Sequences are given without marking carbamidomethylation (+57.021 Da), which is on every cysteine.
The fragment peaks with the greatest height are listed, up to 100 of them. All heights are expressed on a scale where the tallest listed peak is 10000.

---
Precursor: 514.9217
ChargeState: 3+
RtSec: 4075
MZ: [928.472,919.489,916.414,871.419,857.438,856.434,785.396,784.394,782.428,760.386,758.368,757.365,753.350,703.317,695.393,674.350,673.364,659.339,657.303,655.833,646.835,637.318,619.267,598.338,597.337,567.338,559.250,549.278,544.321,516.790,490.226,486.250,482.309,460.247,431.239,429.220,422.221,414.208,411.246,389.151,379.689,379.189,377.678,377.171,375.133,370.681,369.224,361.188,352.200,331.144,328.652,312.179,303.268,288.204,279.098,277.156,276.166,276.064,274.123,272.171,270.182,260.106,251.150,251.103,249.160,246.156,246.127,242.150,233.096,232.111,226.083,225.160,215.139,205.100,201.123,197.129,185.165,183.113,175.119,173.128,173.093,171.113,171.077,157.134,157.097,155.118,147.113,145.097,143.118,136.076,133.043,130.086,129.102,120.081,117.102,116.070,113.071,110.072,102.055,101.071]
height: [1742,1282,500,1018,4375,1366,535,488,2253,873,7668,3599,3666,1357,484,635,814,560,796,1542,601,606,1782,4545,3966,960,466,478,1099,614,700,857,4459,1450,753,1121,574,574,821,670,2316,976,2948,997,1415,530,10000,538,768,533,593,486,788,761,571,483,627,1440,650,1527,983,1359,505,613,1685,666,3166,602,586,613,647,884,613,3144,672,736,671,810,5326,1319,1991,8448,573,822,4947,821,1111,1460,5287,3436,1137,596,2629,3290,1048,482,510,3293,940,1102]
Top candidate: TMDYLHSQGVVHR, probability 0.99
Theoretical neutral mass: 1541.7409 Da | Precursor error: +1.5 ppm | Bonds covered: 9 of 12 | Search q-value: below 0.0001 | Precursor neutral mass: 1541.743 Da
Assigned peaks: 175.119 [y1+], 312.179 [y2+], 411.246 [y3+], 567.338 [y5+], 695.393 [y6+], 782.428 [y7+], 919.489 [y8+], 460.247 [y8++], 516.790 [y9++], 655.833 [y11++], 233.096 [b2+], 646.835 [y11-H2O++], 205.100 [a2+], 101.071 [immonium Q], 110.072 [immonium H], 136.076 [immonium Y]

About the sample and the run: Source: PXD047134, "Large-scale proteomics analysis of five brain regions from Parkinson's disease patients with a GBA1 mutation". The material is from Homo sapiens. Non-targeted proteomics of post-mortem brain tissue from Parkinson's disease patients with a GBA1 mutation, idiopathic Parkinson's disease patients and matched controls. The study asks how protein levels and pathways differ between these groups across five brain regions. Sample conditions: material: brain tissue; clinical group: control. The protease here was trypsin. Fragmentation was carried out by HCD, with Q Exactive HF as the instrument.